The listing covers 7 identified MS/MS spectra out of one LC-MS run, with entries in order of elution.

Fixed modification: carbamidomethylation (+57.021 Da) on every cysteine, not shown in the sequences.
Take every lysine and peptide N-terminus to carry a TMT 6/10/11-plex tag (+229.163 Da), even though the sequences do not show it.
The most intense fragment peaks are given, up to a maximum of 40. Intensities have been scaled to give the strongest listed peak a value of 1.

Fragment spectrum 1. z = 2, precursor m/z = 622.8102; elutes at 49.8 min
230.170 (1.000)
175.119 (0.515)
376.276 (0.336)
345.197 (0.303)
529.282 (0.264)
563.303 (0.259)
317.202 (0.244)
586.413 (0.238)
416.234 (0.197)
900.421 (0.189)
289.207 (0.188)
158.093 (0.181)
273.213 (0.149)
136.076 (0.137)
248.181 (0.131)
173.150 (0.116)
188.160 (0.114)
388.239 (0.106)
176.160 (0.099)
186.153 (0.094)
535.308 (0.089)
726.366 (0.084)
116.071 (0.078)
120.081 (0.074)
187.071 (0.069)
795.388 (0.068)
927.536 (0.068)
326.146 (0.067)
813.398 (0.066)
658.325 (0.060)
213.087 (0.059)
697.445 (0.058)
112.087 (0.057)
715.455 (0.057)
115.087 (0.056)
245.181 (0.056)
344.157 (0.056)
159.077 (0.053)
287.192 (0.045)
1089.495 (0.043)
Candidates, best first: {"DAFYSAGER": 0.99}
Precursor error: +1.8 ppm
Peak assignments:
230.170 (1.000) "whole tag"
175.119 (0.515) "y1"
376.276 (0.336) "none"
345.197 (0.303) "b1"
529.282 (0.264) "none"
563.303 (0.259) "b3"
317.202 (0.244) "a1"
586.413 (0.238) "none"
416.234 (0.197) "b2"
900.421 (0.189) "y8"
289.207 (0.188) "none"
158.093 (0.181) "y1-17"
273.213 (0.149) "none"
136.076 (0.137) "imm Y"
248.181 (0.131) "none"
173.150 (0.116) "none"
188.160 (0.114) "none"
388.239 (0.106) "a2"
176.160 (0.099) "none"
186.153 (0.094) "none"
535.308 (0.089) "a3"
726.366 (0.084) "b4"
116.071 (0.078) "none"
120.081 (0.074) "imm F"
187.071 (0.069) "internal-GE"
795.388 (0.068) "b5-18"
927.536 (0.068) "none"
326.146 (0.067) "none"
813.398 (0.066) "b5"
658.325 (0.060) "none"
213.087 (0.059) "none"
697.445 (0.058) "none"
112.087 (0.057) "imm R-17"
715.455 (0.057) "none"
115.087 (0.056) "none"
245.181 (0.056) "none"
344.157 (0.056) "y3-17"
159.077 (0.053) "internal-SA"
287.192 (0.045) "none"
1089.495 (0.043) "none"
Another precursor seems to contribute: SPDEPIK/2 at m/z 622.37, with 376.276 y1, 529.282 b3, 586.413 y3, 658.325 b4, 715.455 y4, 927.536 y6

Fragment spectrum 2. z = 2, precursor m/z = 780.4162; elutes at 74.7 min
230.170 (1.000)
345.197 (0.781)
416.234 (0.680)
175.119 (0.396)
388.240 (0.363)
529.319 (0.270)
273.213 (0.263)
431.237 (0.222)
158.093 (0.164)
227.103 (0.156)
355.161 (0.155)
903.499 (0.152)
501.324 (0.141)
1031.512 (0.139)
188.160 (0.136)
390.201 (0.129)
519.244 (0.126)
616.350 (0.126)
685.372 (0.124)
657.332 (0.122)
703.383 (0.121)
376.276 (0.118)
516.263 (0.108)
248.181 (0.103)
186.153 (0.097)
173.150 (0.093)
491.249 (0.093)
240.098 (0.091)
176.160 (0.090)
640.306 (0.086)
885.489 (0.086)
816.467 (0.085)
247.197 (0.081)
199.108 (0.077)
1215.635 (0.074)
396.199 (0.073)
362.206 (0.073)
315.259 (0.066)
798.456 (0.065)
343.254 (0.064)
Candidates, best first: {"DAISSLSPEQQR": 0.99}
Precursor error: +1.6 ppm
Peak assignments:
230.170 (1.000) "whole tag"
345.197 (0.781) "b1"
416.234 (0.680) "b2"
175.119 (0.396) "y1"
388.240 (0.363) "a2"
529.319 (0.270) "b3"
273.213 (0.263) "none"
431.237 (0.222) "y3"
158.093 (0.164) "y1-17"
227.103 (0.156) "internal-PE"
355.161 (0.155) "internal-PEQ"
903.499 (0.152) "b7"
501.324 (0.141) "a3"
1031.512 (0.139) "y9"
188.160 (0.136) "none"
390.201 (0.129) "none"
519.244 (0.126) "none"
616.350 (0.126) "b4"
685.372 (0.124) "b5-18"
657.332 (0.122) "y5"
703.383 (0.121) "b5"
376.276 (0.118) "none"
516.263 (0.108) "y9(2+)"
248.181 (0.103) "none"
186.153 (0.097) "none"
173.150 (0.093) "none"
491.249 (0.093) "none"
240.098 (0.091) "none"
176.160 (0.090) "none"
640.306 (0.086) "y5-17"
885.489 (0.086) "b7-18"
816.467 (0.085) "b6"
247.197 (0.081) "none"
199.108 (0.077) "internal-PE-28"
1215.635 (0.074) "y11"
396.199 (0.073) "none"
362.206 (0.073) "none"
315.259 (0.066) "none"
798.456 (0.065) "b6-18"
343.254 (0.064) "none"

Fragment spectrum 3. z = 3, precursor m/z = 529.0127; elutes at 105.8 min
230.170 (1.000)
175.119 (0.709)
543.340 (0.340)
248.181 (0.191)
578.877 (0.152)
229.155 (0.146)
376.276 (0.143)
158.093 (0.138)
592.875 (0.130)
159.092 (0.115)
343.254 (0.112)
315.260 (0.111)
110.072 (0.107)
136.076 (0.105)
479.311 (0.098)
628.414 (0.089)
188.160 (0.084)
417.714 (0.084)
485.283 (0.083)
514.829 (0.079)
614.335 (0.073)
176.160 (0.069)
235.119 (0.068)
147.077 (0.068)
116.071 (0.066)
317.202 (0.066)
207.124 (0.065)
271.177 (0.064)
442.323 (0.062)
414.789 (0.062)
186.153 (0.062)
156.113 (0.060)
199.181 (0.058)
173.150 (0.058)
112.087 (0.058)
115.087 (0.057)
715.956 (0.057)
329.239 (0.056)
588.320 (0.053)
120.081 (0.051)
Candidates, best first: {"LKQEAGVIIR": 0.99}
Precursor error: +2.2 ppm
Peak assignments:
230.170 (1.000) "whole tag"
175.119 (0.709) "y1"
543.340 (0.340) "b6(2+)"
248.181 (0.191) "none"
578.877 (0.152) "none"
229.155 (0.146) "none"
376.276 (0.143) "none"
158.093 (0.138) "y1-17"
592.875 (0.130) "b7(2+)"
159.092 (0.115) "none"
343.254 (0.112) "b1"
315.260 (0.111) "a1"
110.072 (0.107) "none"
136.076 (0.105) "none"
479.311 (0.098) "b4(2+)"
628.414 (0.089) "y6"
188.160 (0.084) "none"
417.714 (0.084) "none"
485.283 (0.083) "none"
514.829 (0.079) "b5(2+)"
614.335 (0.073) "none"
176.160 (0.069) "none"
235.119 (0.068) "none"
147.077 (0.068) "none"
116.071 (0.066) "none"
317.202 (0.066) "none"
207.124 (0.065) "none"
271.177 (0.064) "y2-17"
442.323 (0.062) "none"
414.789 (0.062) "b3(2+)"
186.153 (0.062) "none"
156.113 (0.060) "none"
199.181 (0.058) "none"
173.150 (0.058) "none"
112.087 (0.058) "imm R-17"
115.087 (0.057) "none"
715.956 (0.057) "none"
329.239 (0.056) "none"
588.320 (0.053) "none"
120.081 (0.051) "none"

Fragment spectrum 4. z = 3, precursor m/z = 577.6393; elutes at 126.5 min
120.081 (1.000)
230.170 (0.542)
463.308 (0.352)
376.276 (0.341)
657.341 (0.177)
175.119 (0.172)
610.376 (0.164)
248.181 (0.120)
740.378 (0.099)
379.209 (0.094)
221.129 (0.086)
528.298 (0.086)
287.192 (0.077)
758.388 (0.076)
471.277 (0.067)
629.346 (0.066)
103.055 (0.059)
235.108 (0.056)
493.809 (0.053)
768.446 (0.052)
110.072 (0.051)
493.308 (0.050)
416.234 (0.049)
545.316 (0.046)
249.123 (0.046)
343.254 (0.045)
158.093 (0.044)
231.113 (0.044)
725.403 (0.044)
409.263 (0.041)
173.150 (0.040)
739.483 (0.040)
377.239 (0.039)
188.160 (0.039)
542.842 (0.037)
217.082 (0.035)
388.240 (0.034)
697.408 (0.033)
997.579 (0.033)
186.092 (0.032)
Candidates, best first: {"GPSGETFTDFSK": 0.99}
Precursor error: +1.9 ppm
Peak assignments:
120.081 (1.000) "imm F"
230.170 (0.542) "whole tag"
463.308 (0.352) "y2"
376.276 (0.341) "y1"
657.341 (0.177) "b5"
175.119 (0.172) "none"
610.376 (0.164) "y3"
248.181 (0.120) "none"
740.378 (0.099) "b6-18"
379.209 (0.094) "none"
221.129 (0.086) "internal-TF-28"
528.298 (0.086) "b4"
287.192 (0.077) "b1"
758.388 (0.076) "b6"
471.277 (0.067) "b3"
629.346 (0.066) "a5"
103.055 (0.059) "none"
235.108 (0.056) "internal-FS"
493.809 (0.053) "none"
768.446 (0.052) "none"
110.072 (0.051) "none"
493.308 (0.050) "none"
416.234 (0.049) "none"
545.316 (0.046) "none"
249.123 (0.046) "internal-TF"
343.254 (0.045) "none"
158.093 (0.044) "none"
231.113 (0.044) "internal-TF-18"
725.403 (0.044) "y4"
409.263 (0.041) "none"
173.150 (0.040) "none"
739.483 (0.040) "none"
377.239 (0.039) "none"
188.160 (0.039) "none"
542.842 (0.037) "none"
217.082 (0.035) "internal-TD"
388.240 (0.034) "none"
697.408 (0.033) "none"
997.579 (0.033) "none"
186.092 (0.032) "none"

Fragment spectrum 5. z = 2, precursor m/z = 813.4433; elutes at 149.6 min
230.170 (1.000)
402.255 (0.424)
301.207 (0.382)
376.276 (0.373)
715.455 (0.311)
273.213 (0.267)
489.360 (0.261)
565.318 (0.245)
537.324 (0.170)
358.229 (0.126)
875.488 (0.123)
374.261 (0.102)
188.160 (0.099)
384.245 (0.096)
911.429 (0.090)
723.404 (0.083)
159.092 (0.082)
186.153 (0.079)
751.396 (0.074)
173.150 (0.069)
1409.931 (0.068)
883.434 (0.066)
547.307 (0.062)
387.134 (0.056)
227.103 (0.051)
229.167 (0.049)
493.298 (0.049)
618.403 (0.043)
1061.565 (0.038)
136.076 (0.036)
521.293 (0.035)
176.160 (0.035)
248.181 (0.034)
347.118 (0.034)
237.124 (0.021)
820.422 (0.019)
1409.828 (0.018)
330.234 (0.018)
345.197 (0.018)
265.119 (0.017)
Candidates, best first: {"ATYWCPELK": 0.99}
Precursor error: +1.9 ppm
Peak assignments:
230.170 (1.000) "whole tag"
402.255 (0.424) "b2"
301.207 (0.382) "b1"
376.276 (0.373) "y1"
715.455 (0.311) "y4"
273.213 (0.267) "a1"
489.360 (0.261) "y2"
565.318 (0.245) "b3"
537.324 (0.170) "a3"
358.229 (0.126) "y4(2+)"
875.488 (0.123) "y5"
374.261 (0.102) "a2"
188.160 (0.099) "none"
384.245 (0.096) "b2-18"
911.429 (0.090) "b5"
723.404 (0.083) "a4"
159.092 (0.082) "imm W"
186.153 (0.079) "none"
751.396 (0.074) "b4"
173.150 (0.069) "none"
1409.931 (0.068) "none"
883.434 (0.066) "a5"
547.307 (0.062) "b3-18"
387.134 (0.056) "internal-CPE"
227.103 (0.051) "internal-PE"
229.167 (0.049) "none"
493.298 (0.049) "none"
618.403 (0.043) "y3"
1061.565 (0.038) "y6"
136.076 (0.036) "imm Y"
521.293 (0.035) "none"
176.160 (0.035) "none"
248.181 (0.034) "none"
347.118 (0.034) "internal-WC"
237.124 (0.021) "internal-TY-28"
820.422 (0.019) "none"
1409.828 (0.018) "none"
330.234 (0.018) "none"
345.197 (0.018) "none"
265.119 (0.017) "internal-TY"

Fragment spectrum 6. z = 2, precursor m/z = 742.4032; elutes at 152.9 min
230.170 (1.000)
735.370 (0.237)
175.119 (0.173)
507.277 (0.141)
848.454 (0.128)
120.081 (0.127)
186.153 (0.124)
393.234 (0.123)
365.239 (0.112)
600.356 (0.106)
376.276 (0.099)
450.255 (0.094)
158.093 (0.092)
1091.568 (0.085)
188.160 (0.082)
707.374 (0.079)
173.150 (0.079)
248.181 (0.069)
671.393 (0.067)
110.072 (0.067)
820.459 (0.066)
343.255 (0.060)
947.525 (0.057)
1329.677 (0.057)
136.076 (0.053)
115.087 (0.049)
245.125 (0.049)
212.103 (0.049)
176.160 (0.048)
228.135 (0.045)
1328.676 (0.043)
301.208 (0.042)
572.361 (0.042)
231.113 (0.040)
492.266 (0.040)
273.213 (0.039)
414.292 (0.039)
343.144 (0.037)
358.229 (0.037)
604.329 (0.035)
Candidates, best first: {"YGGPMIVQFSR": 0.99}
Precursor error: +4.2 ppm
Peak assignments:
230.170 (1.000) "whole tag"
735.370 (0.237) "b5"
175.119 (0.173) "y1"
507.277 (0.141) "b3"
848.454 (0.128) "b6"
120.081 (0.127) "imm F"
186.153 (0.124) "none"
393.234 (0.123) "b1"
365.239 (0.112) "a1"
600.356 (0.106) "none"
376.276 (0.099) "none"
450.255 (0.094) "b2"
158.093 (0.092) "y1-17"
1091.568 (0.085) "y10"
188.160 (0.082) "none"
707.374 (0.079) "a5"
173.150 (0.079) "none"
248.181 (0.069) "none"
671.393 (0.067) "none"
110.072 (0.067) "none"
820.459 (0.066) "a6"
343.255 (0.060) "none"
947.525 (0.057) "b7"
1329.677 (0.057) "none"
136.076 (0.053) "imm Y"
115.087 (0.049) "none"
245.125 (0.049) "y2-17"
212.103 (0.049) "internal-GGP"
176.160 (0.048) "none"
228.135 (0.045) "none"
1328.676 (0.043) "none"
301.208 (0.042) "none"
572.361 (0.042) "none"
231.113 (0.040) "none"
492.266 (0.040) "none"
273.213 (0.039) "none"
414.292 (0.039) "none"
343.144 (0.037) "internal-GGPM"
358.229 (0.037) "none"
604.329 (0.035) "b4"

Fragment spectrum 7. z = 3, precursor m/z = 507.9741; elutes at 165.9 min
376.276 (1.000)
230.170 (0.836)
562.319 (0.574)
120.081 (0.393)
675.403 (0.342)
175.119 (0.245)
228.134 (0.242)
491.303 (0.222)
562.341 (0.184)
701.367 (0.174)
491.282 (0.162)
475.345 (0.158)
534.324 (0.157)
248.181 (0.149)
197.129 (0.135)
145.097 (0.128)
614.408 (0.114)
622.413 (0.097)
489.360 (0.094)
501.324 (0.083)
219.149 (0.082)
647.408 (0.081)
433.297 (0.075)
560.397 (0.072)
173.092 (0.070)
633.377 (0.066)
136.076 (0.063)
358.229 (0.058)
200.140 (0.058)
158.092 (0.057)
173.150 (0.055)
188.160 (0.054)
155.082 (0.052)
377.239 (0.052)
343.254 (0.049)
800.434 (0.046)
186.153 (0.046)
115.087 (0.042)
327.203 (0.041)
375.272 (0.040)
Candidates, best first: {"FGGALLTAADK": 0.99}
Precursor error: +2.4 ppm
Peak assignments:
376.276 (1.000) "y1"
230.170 (0.836) "whole tag"
562.319 (0.574) "b4"
120.081 (0.393) "imm F"
675.403 (0.342) "b5"
175.119 (0.245) "none"
228.134 (0.242) "none"
491.303 (0.222) "y2"
562.341 (0.184) "y3"
701.367 (0.174) "none"
491.282 (0.162) "b3"
475.345 (0.158) "none"
534.324 (0.157) "a4"
248.181 (0.149) "none"
197.129 (0.135) "none"
145.097 (0.128) "internal-TA-28"
614.408 (0.114) "none"
622.413 (0.097) "none"
489.360 (0.094) "none"
501.324 (0.083) "none"
219.149 (0.082) "none"
647.408 (0.081) "a5"
433.297 (0.075) "none"
560.397 (0.072) "none"
173.092 (0.070) "internal-TA"
633.377 (0.066) "y4"
136.076 (0.063) "none"
358.229 (0.058) "none"
200.140 (0.058) "none"
158.092 (0.057) "none"
173.150 (0.055) "none"
188.160 (0.054) "none"
155.082 (0.052) "internal-TA-18"
377.239 (0.052) "b1"
343.254 (0.049) "none"
800.434 (0.046) "none"
186.153 (0.046) "none"
115.087 (0.042) "none"
327.203 (0.041) "none"
375.272 (0.040) "none"

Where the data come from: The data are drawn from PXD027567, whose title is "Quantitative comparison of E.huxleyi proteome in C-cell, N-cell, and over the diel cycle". Sample from Emiliania huxleyi. Digested with trypsin. Which instrument and fragmentation? Q Exactive HF and HCD.